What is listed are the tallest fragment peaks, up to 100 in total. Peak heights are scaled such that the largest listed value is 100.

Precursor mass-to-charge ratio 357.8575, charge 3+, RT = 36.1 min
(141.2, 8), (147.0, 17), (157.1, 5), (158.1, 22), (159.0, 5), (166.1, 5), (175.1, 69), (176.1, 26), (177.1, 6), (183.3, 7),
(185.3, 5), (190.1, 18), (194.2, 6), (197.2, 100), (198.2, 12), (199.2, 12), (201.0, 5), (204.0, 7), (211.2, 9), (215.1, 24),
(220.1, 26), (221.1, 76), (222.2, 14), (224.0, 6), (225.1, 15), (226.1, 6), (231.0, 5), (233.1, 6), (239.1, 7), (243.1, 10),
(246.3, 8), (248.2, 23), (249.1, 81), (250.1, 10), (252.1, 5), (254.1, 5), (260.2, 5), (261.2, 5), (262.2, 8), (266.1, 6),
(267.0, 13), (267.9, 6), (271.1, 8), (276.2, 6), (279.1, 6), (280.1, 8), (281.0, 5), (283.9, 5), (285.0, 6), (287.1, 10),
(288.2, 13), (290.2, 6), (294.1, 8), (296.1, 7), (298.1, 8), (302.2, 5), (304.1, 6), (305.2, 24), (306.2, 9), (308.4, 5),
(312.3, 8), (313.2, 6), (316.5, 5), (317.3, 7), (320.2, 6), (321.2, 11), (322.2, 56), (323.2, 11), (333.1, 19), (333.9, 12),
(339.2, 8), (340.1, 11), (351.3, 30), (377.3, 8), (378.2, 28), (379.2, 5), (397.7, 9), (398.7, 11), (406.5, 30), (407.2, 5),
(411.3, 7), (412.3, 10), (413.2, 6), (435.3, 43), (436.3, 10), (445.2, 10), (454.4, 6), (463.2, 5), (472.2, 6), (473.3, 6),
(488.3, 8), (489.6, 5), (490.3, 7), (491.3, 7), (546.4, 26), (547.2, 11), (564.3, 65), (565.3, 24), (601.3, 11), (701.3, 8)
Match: ELQHELFR
Estimated probability: 99%
Also possible: none found
Elemental formula: C48H74N14O14; Theoretical neutral mass: 1070.5509 Da; Mass error: -0.2 ppm; Share of listed intensity explained: 28%; Protein match: Kinesin-like protein KIF14 (KIF14, Q15058); Position in protein: 1438-1445; Protein's organism: Homo sapiens; Measured neutral mass: 1070.551 Da; Residues the ladder does not order: E1-L2
Explained peaks: 175.1 is y1; 564.3 is y4; 322.2 is y2; 435.3 is y3; 351.3 is y5^2+; 565.3 is y4 iso1; 305.2 is y2-NH3; 215.1 is a2; 158.1 is y1-NH3; 225.1 is b2-H2O; 436.3 is y3 iso1; 243.1 is b2

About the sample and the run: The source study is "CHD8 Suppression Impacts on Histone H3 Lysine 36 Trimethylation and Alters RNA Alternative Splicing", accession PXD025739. Source species: Homo sapiens. Sample conditions: strain: iPSC-derived neural progenitor line GM8330-8; material: nuclear fraction; treatment: CHD8 immunoprecipitation (antibody NB100-60418, C-terminal); extract: co-immunoprecipitate, in-gel trypsin digest. Digestion was done with trypsin. Instrument used: Orbitrap Fusion. Fragmentation used: HCD. The fragment scans are low resolution (about ±0.5 m/z).